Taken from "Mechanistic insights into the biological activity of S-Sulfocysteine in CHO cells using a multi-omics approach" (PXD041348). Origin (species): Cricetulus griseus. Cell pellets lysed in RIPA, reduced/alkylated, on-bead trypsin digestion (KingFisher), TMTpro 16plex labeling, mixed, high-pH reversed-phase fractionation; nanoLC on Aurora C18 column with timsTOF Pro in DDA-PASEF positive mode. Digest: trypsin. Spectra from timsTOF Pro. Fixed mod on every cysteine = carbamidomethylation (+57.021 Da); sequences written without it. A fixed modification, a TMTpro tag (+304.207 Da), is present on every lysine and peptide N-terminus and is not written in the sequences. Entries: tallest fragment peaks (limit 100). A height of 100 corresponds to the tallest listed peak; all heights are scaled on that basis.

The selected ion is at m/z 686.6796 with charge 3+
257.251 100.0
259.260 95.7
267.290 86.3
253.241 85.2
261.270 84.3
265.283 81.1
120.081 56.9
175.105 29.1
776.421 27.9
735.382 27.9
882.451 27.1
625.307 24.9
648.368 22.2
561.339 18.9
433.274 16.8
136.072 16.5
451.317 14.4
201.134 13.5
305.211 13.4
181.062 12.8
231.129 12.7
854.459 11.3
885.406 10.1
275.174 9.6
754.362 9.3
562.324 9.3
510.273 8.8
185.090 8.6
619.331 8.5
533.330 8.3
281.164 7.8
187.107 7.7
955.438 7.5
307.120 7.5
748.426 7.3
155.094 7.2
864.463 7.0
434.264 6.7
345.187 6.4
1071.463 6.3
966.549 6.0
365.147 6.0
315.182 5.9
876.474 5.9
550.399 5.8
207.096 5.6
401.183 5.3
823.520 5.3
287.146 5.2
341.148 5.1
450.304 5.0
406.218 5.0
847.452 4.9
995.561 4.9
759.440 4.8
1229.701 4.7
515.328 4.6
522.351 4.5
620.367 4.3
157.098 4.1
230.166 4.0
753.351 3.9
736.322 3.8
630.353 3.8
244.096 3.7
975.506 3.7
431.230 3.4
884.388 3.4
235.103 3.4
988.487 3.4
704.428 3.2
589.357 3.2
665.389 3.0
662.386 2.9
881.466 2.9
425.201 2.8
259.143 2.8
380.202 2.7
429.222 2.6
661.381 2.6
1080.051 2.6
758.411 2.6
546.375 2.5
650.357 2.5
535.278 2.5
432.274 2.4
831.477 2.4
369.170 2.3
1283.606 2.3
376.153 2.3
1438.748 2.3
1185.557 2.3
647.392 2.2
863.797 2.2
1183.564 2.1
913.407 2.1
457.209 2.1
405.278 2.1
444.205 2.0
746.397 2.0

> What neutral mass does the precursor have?
2057.017 Da; that is (m/z − 1.00728) times 3.

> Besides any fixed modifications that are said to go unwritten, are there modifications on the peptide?
No, there is none to report.

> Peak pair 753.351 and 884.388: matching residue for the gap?
Gap of 131.037 observed, consistent with residue mass 131.040 for methionine (M).

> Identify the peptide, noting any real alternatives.
QQSQVLDAMQDSFTR
Match probability: 99%
Alternative assignments: none close

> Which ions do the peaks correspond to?
120.081,F immonium
776.421,b4
625.307,y5
648.368,b3
561.339,b2
433.274,b1
510.273,y4
533.330,a2
955.438,y8
406.218,y3-NH3
620.367,a3
753.351,y6
736.322,y6-NH3
630.353,b3-H2O
884.388,y7
259.143,y2-NH3
758.411,b4-H2O
1183.564,y10
405.278,a1

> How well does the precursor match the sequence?
Expected m/z 686.6797; deviation -0.1 ppm.

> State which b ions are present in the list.
b1, b2, b3 and b4.

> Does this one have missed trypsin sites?
No missed sites.

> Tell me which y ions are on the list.
y4, y5, y6, y7, y8 and y10.